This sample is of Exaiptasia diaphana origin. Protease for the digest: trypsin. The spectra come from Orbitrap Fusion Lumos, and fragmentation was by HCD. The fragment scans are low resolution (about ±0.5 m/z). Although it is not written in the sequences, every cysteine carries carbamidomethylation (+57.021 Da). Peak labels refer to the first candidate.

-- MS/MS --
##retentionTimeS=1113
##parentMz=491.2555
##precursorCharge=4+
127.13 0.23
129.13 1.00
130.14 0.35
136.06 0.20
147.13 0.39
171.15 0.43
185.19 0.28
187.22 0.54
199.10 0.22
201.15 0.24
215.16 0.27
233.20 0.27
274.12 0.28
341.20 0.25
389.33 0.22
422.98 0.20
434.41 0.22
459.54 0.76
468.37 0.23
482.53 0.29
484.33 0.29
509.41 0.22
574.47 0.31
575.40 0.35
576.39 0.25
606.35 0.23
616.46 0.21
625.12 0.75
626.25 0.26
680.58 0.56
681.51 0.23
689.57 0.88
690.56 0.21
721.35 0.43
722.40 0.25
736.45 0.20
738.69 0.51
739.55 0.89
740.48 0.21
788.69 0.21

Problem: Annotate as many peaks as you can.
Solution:
y1 147.13
y10(2+) 574.47
y11(2+) 625.12
y12(2+) 689.57
y13(2+) 738.69
y14(2+) 788.69
b3 274.12
y1-H2O 129.13
b12-H2O(2+) or b17(3+) 606.35

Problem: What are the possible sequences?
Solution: GDTLVVETNDGKEETVKK
Chance of being right: 0.99
Runners-up: -

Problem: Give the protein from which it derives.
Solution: Myosin heavy chain (A0A913XA98), residues 50 to 67 (not unique: other genes encoding it, 1).

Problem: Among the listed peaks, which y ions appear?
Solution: y1, y10, y11, y12, y13 and y14.

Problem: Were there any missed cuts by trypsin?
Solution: Cleavage was missed after K12 and K17, for a total of 2.